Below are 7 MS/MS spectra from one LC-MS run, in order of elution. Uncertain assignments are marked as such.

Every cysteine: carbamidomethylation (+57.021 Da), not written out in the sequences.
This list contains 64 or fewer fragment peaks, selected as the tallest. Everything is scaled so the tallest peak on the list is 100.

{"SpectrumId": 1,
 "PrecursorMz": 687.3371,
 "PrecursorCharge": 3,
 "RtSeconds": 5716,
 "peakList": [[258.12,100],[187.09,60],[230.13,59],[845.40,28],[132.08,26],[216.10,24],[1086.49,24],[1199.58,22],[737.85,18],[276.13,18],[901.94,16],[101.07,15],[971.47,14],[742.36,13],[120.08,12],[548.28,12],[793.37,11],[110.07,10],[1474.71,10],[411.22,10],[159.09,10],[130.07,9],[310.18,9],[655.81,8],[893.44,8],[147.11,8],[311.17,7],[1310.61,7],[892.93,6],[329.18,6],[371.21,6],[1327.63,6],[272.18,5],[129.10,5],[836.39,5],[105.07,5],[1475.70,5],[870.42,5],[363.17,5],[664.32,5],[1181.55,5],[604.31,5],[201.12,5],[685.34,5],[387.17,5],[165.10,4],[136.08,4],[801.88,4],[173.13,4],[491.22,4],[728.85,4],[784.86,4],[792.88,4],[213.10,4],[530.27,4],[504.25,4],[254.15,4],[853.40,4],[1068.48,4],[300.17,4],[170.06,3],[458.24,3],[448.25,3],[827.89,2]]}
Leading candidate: AWLSQFQLDTQGHHTYK, 0.99
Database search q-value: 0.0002
What each peak is: {"y1+": 147.11, "y2+": 310.18, "y3+": 411.22, "y4+": 548.28, "y5+": 685.34, "y6+": 742.36, "y7+": 870.42, "y8+": 971.47, "y9+": 1086.49, "y10+": 1199.58, "y11+": 1327.63, "y11++": 664.32, "y12+": 1474.71, "y12++": 737.85, "y13++": 801.88, "y14++": 845.40, "y15++": 901.94, "b2+": 258.12, "b3+": 371.21, "b4+": 458.24, "y1-H2O+": 129.10, "y4-H2O+": 530.27, "y6-NH3++": 363.17, "y7-NH3+": 853.40, "y9-H2O+": 1068.48, "y11-NH3+": 1310.61, "y11-NH3++": 655.81, "y12-H2O++": 728.85, "y13-H2O++": 792.88, "y13-NH3++": 793.37, "y14-H2O++": 836.39, "y15-H2O++": 892.93, "a2+": 230.13, "int LS-CO": 173.13, "int LS": 201.12, "int SQ": 216.10, "int WL-CO": 272.18, "int QF": 276.13, "int WL": 300.17, "int LSQ-H2O": 311.17, "int LSQ": 329.18, "int SQFQ": 491.22, "int FQLD": 504.25, "imm. Q": 101.07, "imm. H": 110.07, "imm. F": 120.08, "imm. Y": 136.08, "imm. W": 159.09, "y15-H2O++ isotope": 893.44}

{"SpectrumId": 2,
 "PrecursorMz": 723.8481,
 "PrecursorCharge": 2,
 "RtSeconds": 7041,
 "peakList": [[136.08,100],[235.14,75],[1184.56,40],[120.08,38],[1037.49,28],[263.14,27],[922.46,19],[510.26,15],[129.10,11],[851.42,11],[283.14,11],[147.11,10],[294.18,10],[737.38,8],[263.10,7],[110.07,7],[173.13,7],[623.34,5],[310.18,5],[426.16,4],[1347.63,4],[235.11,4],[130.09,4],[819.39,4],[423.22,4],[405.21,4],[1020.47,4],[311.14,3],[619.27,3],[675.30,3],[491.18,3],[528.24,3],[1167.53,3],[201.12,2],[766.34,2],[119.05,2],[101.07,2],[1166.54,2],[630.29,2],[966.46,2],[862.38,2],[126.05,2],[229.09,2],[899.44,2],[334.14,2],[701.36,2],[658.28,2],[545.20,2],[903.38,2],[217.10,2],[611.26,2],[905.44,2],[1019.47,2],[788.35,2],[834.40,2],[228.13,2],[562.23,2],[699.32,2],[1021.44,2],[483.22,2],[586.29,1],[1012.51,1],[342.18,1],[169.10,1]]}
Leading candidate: VYFDANNLSEFK, 0.99
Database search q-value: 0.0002
What each peak is: {"y1+": 147.11, "y2+": 294.18, "y3+": 423.22, "y4+": 510.26, "y5+": 623.34, "y6+": 737.38, "y7+": 851.42, "y8+": 922.46, "y9+": 1037.49, "y10+": 1184.56, "b2+": 263.14, "y1-H2O+": 129.10, "y1-NH3+": 130.09, "y3-H2O+": 405.21, "y7-NH3+": 834.40, "y8-NH3+": 905.44, "y9-H2O+": 1019.47, "y9-NH3+": 1020.47, "y10-H2O+": 1166.54, "y10-NH3+": 1167.53, "a2+": 235.14, "int LS-CO": 173.13, "int LS": 201.12, "int NL": 228.13, "int NN": 229.09, "int FD-CO": 235.11, "int FD": 263.10, "int YF-CO": 283.14, "int YF": 311.14, "int FDA": 334.14, "int NNL": 342.18, "int YFD": 426.16, "imm. F": 120.08, "imm. Y": 136.08}

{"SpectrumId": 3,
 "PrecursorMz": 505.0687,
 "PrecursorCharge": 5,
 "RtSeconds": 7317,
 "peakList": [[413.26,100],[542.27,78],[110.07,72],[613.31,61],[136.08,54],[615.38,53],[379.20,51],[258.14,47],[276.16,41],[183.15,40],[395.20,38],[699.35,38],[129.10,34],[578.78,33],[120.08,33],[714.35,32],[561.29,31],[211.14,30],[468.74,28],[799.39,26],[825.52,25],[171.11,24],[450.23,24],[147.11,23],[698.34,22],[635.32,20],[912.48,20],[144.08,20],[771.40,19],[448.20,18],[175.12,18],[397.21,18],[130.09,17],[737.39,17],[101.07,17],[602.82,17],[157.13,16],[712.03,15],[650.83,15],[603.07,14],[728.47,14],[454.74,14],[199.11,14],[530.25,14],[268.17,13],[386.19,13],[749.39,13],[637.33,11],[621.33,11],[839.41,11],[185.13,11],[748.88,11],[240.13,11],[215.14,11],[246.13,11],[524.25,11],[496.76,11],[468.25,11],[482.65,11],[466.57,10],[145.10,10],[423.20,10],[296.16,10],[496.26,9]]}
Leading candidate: LPTAFRPEHYGLQVLTHLGDEK, 0.90
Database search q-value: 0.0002
Protein match: Aminopeptidase (AaeL_AAEL012217, A0A1S4FVU4)
What each peak is: {"y1+": 147.11, "y2+": 276.16, "y4+": 448.20, "y5+": 561.29, "y6+": 698.34, "y7+": 799.39, "y19+++": 737.39, "b2+": 211.14, "b8+": 912.48, "b11++": 635.32, "b20+++": 749.39, "y1-H2O+": 129.10, "y1-NH3+": 130.09, "y2-H2O+": 258.14, "a2+": 183.15, "int HLGD": 423.20, "imm. Q": 101.07, "imm. H": 110.07, "imm. F": 120.08, "imm. Y": 136.08}

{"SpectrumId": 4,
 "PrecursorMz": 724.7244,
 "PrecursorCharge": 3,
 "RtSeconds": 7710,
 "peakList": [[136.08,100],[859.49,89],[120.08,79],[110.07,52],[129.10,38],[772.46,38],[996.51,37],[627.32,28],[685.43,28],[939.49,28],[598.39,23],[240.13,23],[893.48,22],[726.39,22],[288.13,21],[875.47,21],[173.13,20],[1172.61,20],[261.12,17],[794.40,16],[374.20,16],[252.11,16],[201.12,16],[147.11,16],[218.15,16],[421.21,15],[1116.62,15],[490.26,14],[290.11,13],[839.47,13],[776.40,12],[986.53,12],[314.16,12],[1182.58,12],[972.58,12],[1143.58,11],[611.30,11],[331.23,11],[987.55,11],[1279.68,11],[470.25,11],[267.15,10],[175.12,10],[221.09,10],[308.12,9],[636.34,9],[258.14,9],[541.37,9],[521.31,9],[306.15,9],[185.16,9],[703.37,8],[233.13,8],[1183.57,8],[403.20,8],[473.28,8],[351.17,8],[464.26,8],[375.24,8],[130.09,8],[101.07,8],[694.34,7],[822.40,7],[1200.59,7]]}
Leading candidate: EKYPYLVYGSISSSGPLLAK, 0.99
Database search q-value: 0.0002
What each peak is: {"y1+": 147.11, "y2+": 218.15, "y3+": 331.23, "y5+": 541.37, "y6+": 598.39, "y7+": 685.43, "y8+": 772.46, "y9+": 859.49, "y10+": 972.58, "y12+": 1116.62, "y13+": 1279.68, "b2+": 258.14, "b3+": 421.21, "b6+": 794.40, "b7+": 893.48, "b10+": 1200.59, "y1-H2O+": 129.10, "y1-NH3+": 130.09, "y2-NH3+": 201.12, "b2-H2O+": 240.13, "b3-H2O+": 403.20, "b6-H2O+": 776.40, "b7-H2O+": 875.47, "b10-H2O+": 1182.58, "b10-NH3+": 1183.57, "int YG": 221.09, "int YP-CO": 233.13, "int YP": 261.12, "int YGS-H2O": 290.11, "int YGS": 308.12, "int PYL": 374.20, "int PYLV": 473.28, "imm. Y": 136.08}

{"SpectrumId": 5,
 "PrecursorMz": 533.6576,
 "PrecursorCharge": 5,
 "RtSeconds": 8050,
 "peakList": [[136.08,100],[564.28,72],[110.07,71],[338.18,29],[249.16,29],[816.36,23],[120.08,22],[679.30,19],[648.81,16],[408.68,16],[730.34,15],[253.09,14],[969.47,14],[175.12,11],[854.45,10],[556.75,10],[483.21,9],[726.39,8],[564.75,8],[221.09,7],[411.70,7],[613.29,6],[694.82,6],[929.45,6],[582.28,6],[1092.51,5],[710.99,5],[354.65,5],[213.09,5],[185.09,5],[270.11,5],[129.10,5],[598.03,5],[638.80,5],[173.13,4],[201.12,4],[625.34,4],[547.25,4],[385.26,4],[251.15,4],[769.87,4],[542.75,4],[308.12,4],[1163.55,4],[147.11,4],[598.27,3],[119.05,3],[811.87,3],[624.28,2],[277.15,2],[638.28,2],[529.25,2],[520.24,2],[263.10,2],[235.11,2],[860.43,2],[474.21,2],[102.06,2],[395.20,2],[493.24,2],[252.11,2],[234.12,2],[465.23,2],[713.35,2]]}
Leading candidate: LYGSLHNFGHDFLAYIHDPEYR, 0.99
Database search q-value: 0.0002
What each peak is: {"y1+": 175.12, "y2+": 338.18, "y4+": 564.28, "y5+": 679.30, "y6+": 816.36, "y6++": 408.68, "y7+": 929.45, "y7++": 465.23, "y8+": 1092.51, "y9+": 1163.55, "y9++": 582.28, "y12++": 769.87, "y17+++": 710.99, "b2+": 277.15, "b12++": 694.82, "y4-NH3+": 547.25, "a2+": 249.16, "int SL-CO": 173.13, "int DP-CO": 185.09, "int SL": 201.12, "int DP": 213.09, "int YG": 221.09, "int AY": 235.11, "int LH": 251.15, "int HN": 252.11, "int HD": 253.09, "int DF": 263.10, "int YGS": 308.12, "int GSLH": 395.20, "imm. E": 102.06, "imm. H": 110.07, "imm. F": 120.08, "imm. Y": 136.08}

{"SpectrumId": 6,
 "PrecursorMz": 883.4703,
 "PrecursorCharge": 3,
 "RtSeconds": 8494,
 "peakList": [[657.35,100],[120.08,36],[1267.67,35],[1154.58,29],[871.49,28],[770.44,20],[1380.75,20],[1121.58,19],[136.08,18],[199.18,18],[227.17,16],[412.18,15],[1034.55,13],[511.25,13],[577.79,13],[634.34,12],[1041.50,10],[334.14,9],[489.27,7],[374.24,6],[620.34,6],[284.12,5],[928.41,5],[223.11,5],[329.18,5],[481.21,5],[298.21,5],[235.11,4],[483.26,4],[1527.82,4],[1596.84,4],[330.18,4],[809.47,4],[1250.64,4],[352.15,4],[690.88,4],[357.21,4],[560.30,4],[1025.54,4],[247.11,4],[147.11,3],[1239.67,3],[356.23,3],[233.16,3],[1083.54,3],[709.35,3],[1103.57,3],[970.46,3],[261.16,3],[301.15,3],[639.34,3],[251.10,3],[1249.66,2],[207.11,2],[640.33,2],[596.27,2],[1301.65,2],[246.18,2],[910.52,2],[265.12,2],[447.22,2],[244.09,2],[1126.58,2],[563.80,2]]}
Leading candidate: ILAFNLHTDELLFSYTLPADQVK, 0.99
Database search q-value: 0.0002
What each peak is: {"y1+": 147.11, "y2+": 246.18, "y3+": 374.24, "y4+": 489.27, "y5+": 560.30, "y6+": 657.35, "y6++": 329.18, "y7+": 770.44, "y8+": 871.49, "y9+": 1034.55, "y10+": 1121.58, "b2+": 227.17, "b3+": 298.21, "b7+": 809.47, "b9+": 1025.54, "b10+": 1154.58, "b10++": 577.79, "b11+": 1267.67, "b11++": 634.34, "b12+": 1380.75, "b12++": 690.88, "b13+": 1527.82, "y3-H2O+": 356.23, "y3-NH3+": 357.21, "y6-H2O+": 639.34, "y6-NH3+": 640.33, "y10-H2O+": 1103.57, "b11-H2O+": 1249.66, "b11-NH3+": 1250.64, "b14-H2O+": 1596.84, "a2+": 199.18, "a10+": 1126.58, "a11+": 1239.67, "int FS-CO": 207.11, "int SY-CO": 223.11, "int LF-CO": 233.16, "int FS": 235.11, "int DQ": 244.09, "int YT-H2O": 247.11, "int SY": 251.10, "int LF": 261.16, "int YT": 265.12, "int PAD": 284.12, "int SYT-H2O": 334.14, "int SYT": 352.15, "int PADQ": 412.18, "int LFSY": 511.25, "imm. F": 120.08, "imm. Y": 136.08}

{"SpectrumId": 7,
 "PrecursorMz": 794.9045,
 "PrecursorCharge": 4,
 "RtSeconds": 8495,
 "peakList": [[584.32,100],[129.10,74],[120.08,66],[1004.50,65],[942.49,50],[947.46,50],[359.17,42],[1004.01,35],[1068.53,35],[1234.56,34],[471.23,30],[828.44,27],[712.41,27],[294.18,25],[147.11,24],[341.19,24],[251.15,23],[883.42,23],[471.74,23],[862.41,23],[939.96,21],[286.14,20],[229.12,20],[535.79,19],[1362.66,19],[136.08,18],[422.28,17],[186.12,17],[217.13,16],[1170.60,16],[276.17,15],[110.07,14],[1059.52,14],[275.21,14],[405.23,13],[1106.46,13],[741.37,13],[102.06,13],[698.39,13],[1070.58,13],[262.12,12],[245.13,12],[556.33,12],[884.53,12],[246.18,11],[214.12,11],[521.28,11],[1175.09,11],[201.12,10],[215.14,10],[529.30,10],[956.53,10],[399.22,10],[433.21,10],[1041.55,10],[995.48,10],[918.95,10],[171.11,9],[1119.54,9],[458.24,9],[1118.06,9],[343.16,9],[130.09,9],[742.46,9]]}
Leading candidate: no peptide assigned

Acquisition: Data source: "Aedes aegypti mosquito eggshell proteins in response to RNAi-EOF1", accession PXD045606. The sample derives from Aedes aegypti aegypti. Aedes aegypti females were injected with dsRNA against eggshell organizing factor 1 (EOF1) or a firefly luciferase control, then blood fed. Eggshells from mature follicles were isolated and their proteins compared by proteomics to find proteins changed by EOF1 knockdown. Sample details: material: eggshell from mature ovarian follicles; extract: 6 M guanidine hydrochloride extraction, gel band; time: 4 days after blood meal. Proteins were proteolysed with trypsin. The spectra were recorded on Q Exactive Plus.